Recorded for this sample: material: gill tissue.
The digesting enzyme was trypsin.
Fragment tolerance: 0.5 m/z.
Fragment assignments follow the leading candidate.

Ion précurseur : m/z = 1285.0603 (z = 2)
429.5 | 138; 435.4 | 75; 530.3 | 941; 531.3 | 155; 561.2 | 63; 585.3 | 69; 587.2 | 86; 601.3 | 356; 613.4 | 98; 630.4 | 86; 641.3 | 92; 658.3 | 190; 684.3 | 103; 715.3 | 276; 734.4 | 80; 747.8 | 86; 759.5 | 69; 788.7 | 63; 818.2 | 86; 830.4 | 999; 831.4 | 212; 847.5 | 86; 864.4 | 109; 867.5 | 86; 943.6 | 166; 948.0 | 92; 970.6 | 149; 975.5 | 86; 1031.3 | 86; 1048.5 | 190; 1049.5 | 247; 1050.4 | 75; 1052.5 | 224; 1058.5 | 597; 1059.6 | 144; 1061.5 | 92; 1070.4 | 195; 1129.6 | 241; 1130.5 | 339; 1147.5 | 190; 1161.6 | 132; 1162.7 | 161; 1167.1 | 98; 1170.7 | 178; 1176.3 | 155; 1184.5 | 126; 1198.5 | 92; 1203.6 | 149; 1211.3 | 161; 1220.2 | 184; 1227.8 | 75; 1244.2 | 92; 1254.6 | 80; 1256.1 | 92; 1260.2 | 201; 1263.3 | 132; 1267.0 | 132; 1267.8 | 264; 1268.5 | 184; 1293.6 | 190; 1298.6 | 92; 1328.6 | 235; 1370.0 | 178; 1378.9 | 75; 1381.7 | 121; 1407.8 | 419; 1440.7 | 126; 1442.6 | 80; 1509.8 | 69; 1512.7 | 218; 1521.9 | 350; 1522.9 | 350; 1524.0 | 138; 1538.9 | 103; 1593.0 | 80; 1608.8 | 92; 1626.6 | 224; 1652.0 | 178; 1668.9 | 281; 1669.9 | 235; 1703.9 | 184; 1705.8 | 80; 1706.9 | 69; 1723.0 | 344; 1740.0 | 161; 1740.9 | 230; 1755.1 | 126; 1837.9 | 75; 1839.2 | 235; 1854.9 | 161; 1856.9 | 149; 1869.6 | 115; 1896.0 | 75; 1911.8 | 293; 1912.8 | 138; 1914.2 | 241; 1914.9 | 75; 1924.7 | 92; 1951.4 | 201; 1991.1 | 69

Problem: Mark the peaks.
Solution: 530.3 y4, 531.3 y4 iso1, 601.3 y5, 630.4 a6, 641.3 b6-NH3, 658.3 b6, 715.3 y6 or b7, 830.4 y7, 831.4 y7 iso1, 943.6 y8, 1048.5 b10, 1058.5 y9, 1059.6 y9 iso1, 1129.6 y10, 1162.7 b11, 1407.8 y12, 1440.7 b13, 1521.9 y13, 1522.9 y13 iso1, 1608.8 b15-H2O, 1626.6 b15, 1668.9 y14, 1669.9 y14 iso1, 1854.9 y16 or b17, 1911.8 y17, 1912.8 y17 iso1

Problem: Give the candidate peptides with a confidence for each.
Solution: VMAEINGGEFNDYADIDNAPEER
Confidence: 0.99